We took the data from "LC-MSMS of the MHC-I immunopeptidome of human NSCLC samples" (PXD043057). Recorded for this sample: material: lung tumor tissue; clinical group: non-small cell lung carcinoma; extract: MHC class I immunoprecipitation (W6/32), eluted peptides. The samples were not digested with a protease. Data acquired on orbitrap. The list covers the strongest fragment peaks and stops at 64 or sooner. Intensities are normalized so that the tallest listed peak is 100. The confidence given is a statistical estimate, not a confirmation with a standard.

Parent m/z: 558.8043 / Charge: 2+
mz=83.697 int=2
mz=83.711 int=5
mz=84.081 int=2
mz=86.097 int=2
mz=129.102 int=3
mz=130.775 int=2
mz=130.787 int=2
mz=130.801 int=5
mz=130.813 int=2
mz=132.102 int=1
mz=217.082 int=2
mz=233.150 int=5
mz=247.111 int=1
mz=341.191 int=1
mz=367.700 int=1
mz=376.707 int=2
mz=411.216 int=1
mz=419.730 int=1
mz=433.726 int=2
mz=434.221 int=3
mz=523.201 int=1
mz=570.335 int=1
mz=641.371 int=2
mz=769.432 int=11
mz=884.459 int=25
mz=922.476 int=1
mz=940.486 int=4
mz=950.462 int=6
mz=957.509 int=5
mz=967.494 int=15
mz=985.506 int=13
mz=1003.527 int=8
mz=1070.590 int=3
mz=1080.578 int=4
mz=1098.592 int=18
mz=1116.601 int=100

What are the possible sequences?
SPRKTAQDTL
Estimated probability: 99%
Competing matches: none

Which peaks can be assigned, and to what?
[(84.081, "immonium K-17"), (86.097, "immonium L/I"), (132.102, "y1"), (233.150, "y2"), (341.191, "b3"), (376.707, "b7-17(2+)"), (433.726, "b8-18(2+)"), (434.221, "b8-17(2+)"), (570.335, "b5"), (641.371, "b6"), (769.432, "b7"), (884.459, "b8"), (957.509, "a9"), (967.494, "b9-18"), (985.506, "b9"), (1116.601, "parent")]